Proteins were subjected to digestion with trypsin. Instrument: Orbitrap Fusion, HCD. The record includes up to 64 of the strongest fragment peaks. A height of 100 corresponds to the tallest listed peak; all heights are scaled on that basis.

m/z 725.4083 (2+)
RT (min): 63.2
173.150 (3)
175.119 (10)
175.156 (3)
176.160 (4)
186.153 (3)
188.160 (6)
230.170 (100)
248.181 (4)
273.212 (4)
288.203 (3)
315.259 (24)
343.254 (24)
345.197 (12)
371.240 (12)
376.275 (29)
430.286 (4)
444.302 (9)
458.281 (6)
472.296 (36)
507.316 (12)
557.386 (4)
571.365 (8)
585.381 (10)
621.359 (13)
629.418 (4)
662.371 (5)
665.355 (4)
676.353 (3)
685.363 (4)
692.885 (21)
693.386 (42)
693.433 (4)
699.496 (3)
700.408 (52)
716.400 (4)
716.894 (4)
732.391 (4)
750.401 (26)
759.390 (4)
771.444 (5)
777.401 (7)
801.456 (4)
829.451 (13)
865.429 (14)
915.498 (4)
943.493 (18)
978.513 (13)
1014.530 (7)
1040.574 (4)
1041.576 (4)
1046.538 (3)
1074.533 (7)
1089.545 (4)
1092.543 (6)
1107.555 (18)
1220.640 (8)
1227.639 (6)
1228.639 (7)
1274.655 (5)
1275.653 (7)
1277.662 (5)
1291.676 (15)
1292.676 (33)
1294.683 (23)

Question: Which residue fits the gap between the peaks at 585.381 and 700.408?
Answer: Delta = 115.027; match: aspartate (D) (residue mass 115.027).

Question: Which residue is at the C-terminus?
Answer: Lysine, K.

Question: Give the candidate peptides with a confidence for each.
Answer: (tmt)-IELDENMK(tmt) (confidence 99%)

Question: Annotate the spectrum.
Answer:
* 230.170 = whole tag
* 315.259 = a1
* 343.254 = b1
* 376.275 = y1
* 444.302 = a2
* 472.296 = b2
* 507.316 = y2
* 557.386 = a3
* 585.381 = b3
* 621.359 = y3
* 700.408 = b4
* 716.400 = precursor-H2O(2+)
* 716.894 = precursor-NH3(2+)
* 732.391 = y4-H2O
* 750.401 = y4
* 801.456 = a5
* 829.451 = b5
* 865.429 = y5
* 915.498 = a6
* 943.493 = b6
* 978.513 = y6
* 1046.538 = a7
* 1074.533 = b7
* 1089.545 = y7-H2O
* 1107.555 = y7
Apparently also in the isolation window: (tmt)-DLLEAQDM(ox)IR [z=2] - y1 175.119, y2 288.203, b2 458.281, b3 571.365, b5 771.444, b7 1014.530, b9 1274.655